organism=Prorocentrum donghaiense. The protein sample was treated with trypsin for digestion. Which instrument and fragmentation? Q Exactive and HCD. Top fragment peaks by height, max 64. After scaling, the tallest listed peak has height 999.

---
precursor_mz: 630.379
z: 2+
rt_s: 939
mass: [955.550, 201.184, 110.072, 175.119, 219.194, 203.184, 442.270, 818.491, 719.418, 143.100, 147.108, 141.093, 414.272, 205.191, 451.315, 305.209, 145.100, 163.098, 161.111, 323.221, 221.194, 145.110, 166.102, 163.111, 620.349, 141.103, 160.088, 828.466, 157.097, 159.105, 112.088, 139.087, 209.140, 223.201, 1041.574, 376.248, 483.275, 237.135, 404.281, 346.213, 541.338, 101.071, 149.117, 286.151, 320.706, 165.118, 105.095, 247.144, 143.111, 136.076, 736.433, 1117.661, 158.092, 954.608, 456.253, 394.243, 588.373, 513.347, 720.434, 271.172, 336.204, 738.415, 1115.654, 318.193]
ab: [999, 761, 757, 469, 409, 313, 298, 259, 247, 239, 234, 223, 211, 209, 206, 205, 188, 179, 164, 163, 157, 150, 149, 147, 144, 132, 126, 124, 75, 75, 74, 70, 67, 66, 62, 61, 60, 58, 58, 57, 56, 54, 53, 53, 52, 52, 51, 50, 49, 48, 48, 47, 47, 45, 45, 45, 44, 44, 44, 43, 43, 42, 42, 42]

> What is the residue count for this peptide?
Residues: 8.

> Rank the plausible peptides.
[+304.2054]-HVVFVAQR (0.95)

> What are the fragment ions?
y1 = 175.12 | y5 = 620.35 | y6 = 719.42 | y7 = 818.49 | b1 = 442.27 | b2 = 541.34 | b4^2+ = 394.24 | y1-17 = 158.09 | y2-17 = 286.15 | y4-17 = 456.25 | a1 = 414.27 | a2 = 513.35 | int. VVF = 346.21 | Q immonium = 101.07 | H immonium = 110.07 | R-17 immonium = 112.09 | whole tag = 305.21

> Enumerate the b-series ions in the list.
b1, b2 and b4.

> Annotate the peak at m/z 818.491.
That peak, m/z 818.491, is y7: the last 7 residues (VVFVAQR), charge 1+.